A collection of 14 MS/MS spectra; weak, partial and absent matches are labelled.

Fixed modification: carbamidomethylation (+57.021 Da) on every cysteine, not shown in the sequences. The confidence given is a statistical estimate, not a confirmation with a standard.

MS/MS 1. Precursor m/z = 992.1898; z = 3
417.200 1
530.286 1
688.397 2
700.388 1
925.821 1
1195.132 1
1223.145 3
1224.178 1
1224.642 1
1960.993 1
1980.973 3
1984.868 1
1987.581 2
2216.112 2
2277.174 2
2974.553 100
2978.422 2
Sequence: ISTEVGITNVDLSTVDKDQSIAPK[hydroxyisobutyryl]TTR [30%] / something unlisted [70%]
Fragment assignments:
- 530.286: b5
- 688.397: y5
- 700.388: b7
- 1223.145: y22++
- 1224.642: b12-H2O
- 1960.993: y17
- 2216.112: b21
- 2974.553: p

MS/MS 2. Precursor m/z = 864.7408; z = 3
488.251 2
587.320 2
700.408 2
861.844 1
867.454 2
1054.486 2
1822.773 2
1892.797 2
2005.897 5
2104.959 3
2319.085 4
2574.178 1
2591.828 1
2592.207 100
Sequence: ICK[hydroxyisobutyryl]VLAVNQENEHLM[Oxidation]EDYER [40%] / something unlisted [60%]
Fragment assignments:
- 488.251: b3
- 587.320: b4
- 700.408: b5
- 861.844: y13++
- 1054.486: b17-H2O++
- 1892.797: y15
- 2005.897: y16
- 2104.959: y17
- 2319.085: y18
- 2592.207: p

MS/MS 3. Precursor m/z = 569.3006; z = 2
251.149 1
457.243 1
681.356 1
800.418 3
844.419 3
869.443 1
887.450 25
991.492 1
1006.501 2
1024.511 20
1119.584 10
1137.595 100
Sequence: IHSK[hydroxyisobutyryl]EYFK [85%] / something unlisted [15%]
Order taken from the database: K4-E5
Fragment assignments:
- 251.149: b2
- 457.243: y3
- 681.356: b5
- 800.418: y5
- 844.419: b6
- 869.443: y6-H2O
- 887.450: y6
- 991.492: b7
- 1006.501: y7-H2O
- 1024.511: y7
- 1137.595: p

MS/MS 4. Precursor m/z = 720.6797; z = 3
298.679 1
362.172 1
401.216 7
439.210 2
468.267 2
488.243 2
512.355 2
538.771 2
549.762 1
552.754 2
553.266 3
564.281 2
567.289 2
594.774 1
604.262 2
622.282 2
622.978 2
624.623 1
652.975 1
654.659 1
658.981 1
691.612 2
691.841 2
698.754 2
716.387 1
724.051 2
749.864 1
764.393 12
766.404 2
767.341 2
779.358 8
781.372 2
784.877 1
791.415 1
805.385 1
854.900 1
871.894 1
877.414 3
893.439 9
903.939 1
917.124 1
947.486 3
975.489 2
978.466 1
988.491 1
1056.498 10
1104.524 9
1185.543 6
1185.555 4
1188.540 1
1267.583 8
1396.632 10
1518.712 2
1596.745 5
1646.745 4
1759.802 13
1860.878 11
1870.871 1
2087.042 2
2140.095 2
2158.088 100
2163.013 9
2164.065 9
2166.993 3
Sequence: KTDGVYDPVEYEK[Lactyl]YPER [40%] / something unlisted [60%]
Fragment assignments:
- 401.216: y3
- 488.243: b9++
- 564.281: y4
- 764.393: y5
- 779.358: b7
- 871.894: b14-NH3++
- 893.439: y6
- 947.486: a9
- 975.489: b9
- 1056.498: y7
- 1104.524: b10
- 1185.543: y8
- 1267.583: b11
- 1396.632: b12
- 1596.745: b13
- 1759.802: b14

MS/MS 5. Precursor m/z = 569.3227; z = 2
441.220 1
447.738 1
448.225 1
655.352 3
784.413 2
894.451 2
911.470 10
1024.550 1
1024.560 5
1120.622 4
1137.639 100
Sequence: LLQQK[hydroxyisobutyryl]EHR [40%] / something unlisted [60%]
Fragment assignments:
- 441.220: y3
- 655.352: y4
- 894.451: y6-NH3
- 911.470: y6
- 1024.550: y7
- 1137.639: p

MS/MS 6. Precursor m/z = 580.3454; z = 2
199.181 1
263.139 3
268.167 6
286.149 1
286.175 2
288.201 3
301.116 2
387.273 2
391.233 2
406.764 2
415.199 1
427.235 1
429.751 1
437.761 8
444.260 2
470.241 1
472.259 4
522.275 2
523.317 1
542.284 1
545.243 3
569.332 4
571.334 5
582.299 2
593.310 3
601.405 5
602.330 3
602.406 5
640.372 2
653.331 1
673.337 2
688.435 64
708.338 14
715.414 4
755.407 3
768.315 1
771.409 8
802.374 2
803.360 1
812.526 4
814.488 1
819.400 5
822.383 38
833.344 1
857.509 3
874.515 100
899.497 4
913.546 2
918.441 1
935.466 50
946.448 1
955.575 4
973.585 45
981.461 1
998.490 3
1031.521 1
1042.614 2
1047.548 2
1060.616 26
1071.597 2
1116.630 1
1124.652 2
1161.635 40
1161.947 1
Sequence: VSVWSK[hydroxyisobutyryl]VLR [90%]
Order taken from the database: L8-R9
Fragment assignments:
- 268.167: b3-H2O
- 286.175: b3
- 288.201: y2
- 387.273: y3
- 437.761: y6++
- 444.260: a4
- 472.259: b4
- 571.334: p-H2O++
- 601.405: y4
- 688.435: y5
- 755.407: b6-H2O
- 874.515: y6
- 955.575: y7-H2O
- 973.585: y7
- 1042.614: y8-H2O
- 1060.616: y8

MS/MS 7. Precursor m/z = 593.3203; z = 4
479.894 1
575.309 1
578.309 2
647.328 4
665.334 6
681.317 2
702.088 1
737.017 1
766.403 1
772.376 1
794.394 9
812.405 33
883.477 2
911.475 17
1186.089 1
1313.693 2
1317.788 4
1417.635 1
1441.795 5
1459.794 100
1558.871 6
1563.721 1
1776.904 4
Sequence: NGHVGISFVPK[hydroxyisobutyryl]ETGEHLVHVK [35%] / something unlisted [65%]
Fragment assignments:
- 578.309: b6
- 647.328: b7-H2O
- 665.334: b7
- 794.394: b8-H2O
- 812.405: b8
- 883.477: a9
- 911.475: b9
- 1441.795: y12-H2O
- 1459.794: y12
- 1558.871: y13

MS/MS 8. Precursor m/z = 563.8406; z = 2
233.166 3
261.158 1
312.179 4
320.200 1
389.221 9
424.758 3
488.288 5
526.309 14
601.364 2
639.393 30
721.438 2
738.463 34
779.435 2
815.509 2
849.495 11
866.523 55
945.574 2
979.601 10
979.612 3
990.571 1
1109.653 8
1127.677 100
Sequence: FLQVLK[hydroxyisobutyryl]HR [90%]
Order taken from the database: H7-R8
Fragment assignments:
- 233.166: a2
- 261.158: b2
- 312.179: y2
- 320.200: y4++
- 389.221: b3
- 488.288: b4
- 526.309: y3
- 601.364: b5
- 639.393: y4
- 721.438: y5-NH3
- 738.463: y5
- 815.509: b6
- 849.495: y6-NH3
- 866.523: y6
- 979.601: y7

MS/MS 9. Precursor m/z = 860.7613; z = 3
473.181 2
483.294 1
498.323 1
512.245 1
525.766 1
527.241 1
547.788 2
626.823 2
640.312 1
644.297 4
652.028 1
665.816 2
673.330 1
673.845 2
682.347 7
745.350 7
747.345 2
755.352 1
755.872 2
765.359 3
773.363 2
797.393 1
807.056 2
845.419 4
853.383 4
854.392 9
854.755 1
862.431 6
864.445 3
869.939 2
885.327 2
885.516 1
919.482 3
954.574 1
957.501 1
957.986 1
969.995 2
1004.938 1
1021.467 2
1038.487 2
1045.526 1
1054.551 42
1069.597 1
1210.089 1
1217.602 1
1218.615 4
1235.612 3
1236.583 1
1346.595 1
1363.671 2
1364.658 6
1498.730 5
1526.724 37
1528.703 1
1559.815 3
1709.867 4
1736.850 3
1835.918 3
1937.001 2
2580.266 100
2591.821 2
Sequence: ETHADLWPAK[hydroxyisobutyryl]QYPLVTPNEER [40%] / something unlisted [60%]
Fragment assignments:
- 644.297: y5
- 673.330: y11++
- 682.347: b11++
- 745.350: y6
- 755.352: b12-NH3++
- 853.383: b7
- 854.755: p-H2O+++
- 864.445: y14++
- 957.501: y8
- 1021.467: b9
- 1054.551: y9
- 1217.602: y10
- 1235.612: b10
- 1363.671: b11
- 1498.730: a12
- 1526.724: b12
- 1559.815: y12
- 1709.867: y14-H2O
- 1736.850: b14
- 1835.918: b15
- 1937.001: b16
- 2580.266: p

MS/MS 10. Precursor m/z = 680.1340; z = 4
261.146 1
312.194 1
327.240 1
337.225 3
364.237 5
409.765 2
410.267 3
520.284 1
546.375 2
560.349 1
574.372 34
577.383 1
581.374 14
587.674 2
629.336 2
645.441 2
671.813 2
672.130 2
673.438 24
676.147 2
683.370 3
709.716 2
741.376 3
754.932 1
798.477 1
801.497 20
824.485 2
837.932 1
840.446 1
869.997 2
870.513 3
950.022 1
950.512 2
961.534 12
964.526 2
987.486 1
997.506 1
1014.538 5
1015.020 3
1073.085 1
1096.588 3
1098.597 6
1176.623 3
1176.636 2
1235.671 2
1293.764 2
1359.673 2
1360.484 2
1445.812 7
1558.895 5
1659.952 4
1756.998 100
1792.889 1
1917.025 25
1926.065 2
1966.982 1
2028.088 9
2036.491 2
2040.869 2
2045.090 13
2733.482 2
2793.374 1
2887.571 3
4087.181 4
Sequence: HLLPLVQCPTLIVHGEK[hydroxyisobutyryl]DPLVPR [65%] / something unlisted [35%]
Fragment assignments:
- 312.194: int PTL
- 337.225: b6++
- 364.237: b3
- 546.375: a5
- 574.372: b5
- 581.374: y5
- 645.441: a6
- 673.438: b6
- 801.497: b7
- 869.997: y15-H2O++
- 950.022: y16-H2O++
- 950.512: y16-NH3++
- 961.534: b8
- 1014.538: y17-NH3++
- 1096.588: y9
- 1445.812: y12
- 1558.895: y13
- 1659.952: y14
- 1756.998: y15
- 1917.025: y16
- 2028.088: y17-NH3
- 2045.090: y17

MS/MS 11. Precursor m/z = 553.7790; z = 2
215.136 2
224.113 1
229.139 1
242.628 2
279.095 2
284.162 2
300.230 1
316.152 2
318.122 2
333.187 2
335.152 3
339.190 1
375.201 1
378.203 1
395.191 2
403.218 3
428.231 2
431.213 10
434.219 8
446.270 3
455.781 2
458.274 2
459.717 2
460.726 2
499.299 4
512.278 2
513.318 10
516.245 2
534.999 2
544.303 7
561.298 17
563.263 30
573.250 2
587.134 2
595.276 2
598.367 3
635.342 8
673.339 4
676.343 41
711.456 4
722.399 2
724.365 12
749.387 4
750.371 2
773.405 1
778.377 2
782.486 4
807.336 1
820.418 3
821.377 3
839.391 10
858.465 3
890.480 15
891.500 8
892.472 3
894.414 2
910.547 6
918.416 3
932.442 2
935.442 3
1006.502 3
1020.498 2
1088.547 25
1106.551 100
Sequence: TDK[hydroxyisobutyryl]LEVCR [90%]
Order taken from the database: T1-D2
Fragment assignments:
- 318.122: y2-NH3
- 335.152: y2
- 403.218: a3
- 431.213: b3
- 434.219: y3
- 544.303: b4
- 563.263: y4
- 673.339: b5
- 676.343: y5
- 890.480: y6
- 932.442: b7
- 1106.551: p

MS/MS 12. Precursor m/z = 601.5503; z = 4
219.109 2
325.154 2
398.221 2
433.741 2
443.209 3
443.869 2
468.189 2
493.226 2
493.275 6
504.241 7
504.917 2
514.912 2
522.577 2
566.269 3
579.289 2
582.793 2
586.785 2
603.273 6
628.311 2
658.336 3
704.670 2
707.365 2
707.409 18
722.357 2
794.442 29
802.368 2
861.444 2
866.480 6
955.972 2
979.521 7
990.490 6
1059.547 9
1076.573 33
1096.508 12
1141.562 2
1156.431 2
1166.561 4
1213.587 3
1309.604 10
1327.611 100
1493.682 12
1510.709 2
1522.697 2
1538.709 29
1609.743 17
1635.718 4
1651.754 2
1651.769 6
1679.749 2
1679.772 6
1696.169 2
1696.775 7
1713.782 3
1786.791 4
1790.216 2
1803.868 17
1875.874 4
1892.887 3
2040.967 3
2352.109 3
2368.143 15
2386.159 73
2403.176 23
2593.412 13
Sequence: HEEAPGHRPTTNPNASK[hydroxyisobutyryl]FAQK [40%] / something unlisted [60%]
Fragment assignments:
- 443.209: b12+++
- 493.275: y4
- 566.269: b16+++
- 707.409: y5
- 794.442: y6
- 979.521: y8
- 1059.547: y9-NH3
- 1076.573: y9
- 1309.604: b12-H2O
- 1327.611: b12
- 1510.709: a14
- 1538.709: b14
- 1609.743: b15
- 1679.749: b16-NH3
- 1696.775: b16
- 1892.887: b17-H2O
- 2040.967: b18-NH3
- 2403.176: p

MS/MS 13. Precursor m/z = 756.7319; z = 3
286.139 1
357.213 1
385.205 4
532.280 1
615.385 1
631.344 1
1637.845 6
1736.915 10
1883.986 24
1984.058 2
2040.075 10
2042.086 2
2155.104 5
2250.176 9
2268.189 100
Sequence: IN[Deamidated]GVFVDK[hydroxyisobutyryl]EEHAQVVELVR [40%] / something unlisted [60%]
Fragment assignments:
- 286.139: b3
- 357.213: a4
- 385.205: b4
- 532.280: b5
- 615.385: y5
- 631.344: b6
- 1637.845: y13
- 1736.915: y14
- 1883.986: y15
- 2040.075: y17
- 2155.104: y18
- 2268.189: p

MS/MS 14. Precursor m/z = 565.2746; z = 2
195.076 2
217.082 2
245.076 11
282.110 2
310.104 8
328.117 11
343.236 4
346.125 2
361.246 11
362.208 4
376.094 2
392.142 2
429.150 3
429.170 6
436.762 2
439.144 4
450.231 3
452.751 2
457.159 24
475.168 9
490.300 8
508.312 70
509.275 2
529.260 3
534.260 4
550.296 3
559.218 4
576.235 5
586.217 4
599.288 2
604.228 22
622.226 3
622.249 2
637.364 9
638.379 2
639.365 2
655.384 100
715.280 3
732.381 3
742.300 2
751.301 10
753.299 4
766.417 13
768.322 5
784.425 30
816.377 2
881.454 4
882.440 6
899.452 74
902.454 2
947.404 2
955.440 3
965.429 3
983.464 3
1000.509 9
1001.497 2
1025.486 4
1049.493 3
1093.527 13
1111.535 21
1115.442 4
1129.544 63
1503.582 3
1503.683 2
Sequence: ETDEFFK[hydroxyisobutyryl]K [90%]
Order taken from the database: K7-K8
Fragment assignments:
- 217.082: int TD
- 245.076: int DE
- 328.117: b3-H2O
- 343.236: y2-H2O
- 346.125: b3
- 361.246: y2
- 362.208: int FK[hydroxyisobutyryl]
- 450.231: y6++
- 457.159: b4-H2O
- 475.168: b4
- 490.300: y3-H2O
- 508.312: y3
- 509.275: int FFK[hydroxyisobutyryl]
- 604.228: b5-H2O
- 655.384: y4
- 751.301: b6-H2O
- 766.417: y5-H2O
- 784.425: y5
- 899.452: y6
- 965.429: b7-H2O
- 983.464: y7-NH3
- 1000.509: y7
- 1129.544: p

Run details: The material is from Mus musculus. The study asks whether protein lactylation drives the transition from acute kidney injury to chronic kidney disease in mice. Severe and moderate ischemic AKI models (35 or 25 min bilateral renal ischemia) were compared, and the lactylome of kidney tissue was profiled over time after injury. Enzyme used for proteolysis: trypsin. Data acquired on timsTOF Pro. Peaks come from MaxQuant's processed lists, in which most multiply charged fragments are given as 1+.